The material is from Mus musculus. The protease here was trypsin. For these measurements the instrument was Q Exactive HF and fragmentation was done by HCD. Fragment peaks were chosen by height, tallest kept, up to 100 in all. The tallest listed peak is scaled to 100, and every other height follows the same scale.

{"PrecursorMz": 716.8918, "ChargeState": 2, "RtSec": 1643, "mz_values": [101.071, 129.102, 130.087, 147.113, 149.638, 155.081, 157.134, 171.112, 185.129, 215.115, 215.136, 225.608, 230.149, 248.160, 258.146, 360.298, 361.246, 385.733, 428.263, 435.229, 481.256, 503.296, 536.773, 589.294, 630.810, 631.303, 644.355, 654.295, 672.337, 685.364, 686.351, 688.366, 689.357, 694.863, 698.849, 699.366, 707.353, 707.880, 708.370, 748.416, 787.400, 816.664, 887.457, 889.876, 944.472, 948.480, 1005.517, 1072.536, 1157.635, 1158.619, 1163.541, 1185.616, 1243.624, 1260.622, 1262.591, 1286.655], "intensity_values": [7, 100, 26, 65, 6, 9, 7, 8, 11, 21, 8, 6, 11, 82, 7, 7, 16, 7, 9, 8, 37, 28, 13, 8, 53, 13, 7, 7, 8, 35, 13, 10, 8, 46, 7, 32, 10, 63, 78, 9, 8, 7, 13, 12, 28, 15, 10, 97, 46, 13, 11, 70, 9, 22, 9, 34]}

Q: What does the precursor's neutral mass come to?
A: First m/z − 1.00728, then × 2: 1431.769 Da.

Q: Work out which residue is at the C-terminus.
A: Lysine [K].

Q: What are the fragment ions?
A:
ion	m/z
y1+	147.113
y2+	248.160
y3+	361.246
y7+	748.416
y10+	1005.517
b2+	185.129
b4+	428.263
b7+	685.364
b9+	887.457
b10+	944.472
b11+	1072.536
b11++	536.773
b12+	1185.616
b13+	1286.655
y1-H2O+	129.102
y1-NH3+	130.087
y2-H2O+	230.149
b9-H2O++	435.229
a2+	157.134
prec-H2O++	707.880
prec-NH3++	708.370
immonium Q	101.071

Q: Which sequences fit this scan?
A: ALSRAGETTGQLTK
Confidence: 0.99

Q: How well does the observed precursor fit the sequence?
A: Error in ppm: +0.6 (calculated m/z 716.8914).

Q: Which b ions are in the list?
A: b2, b4, b7, b9, b10, b11, b12 and b13.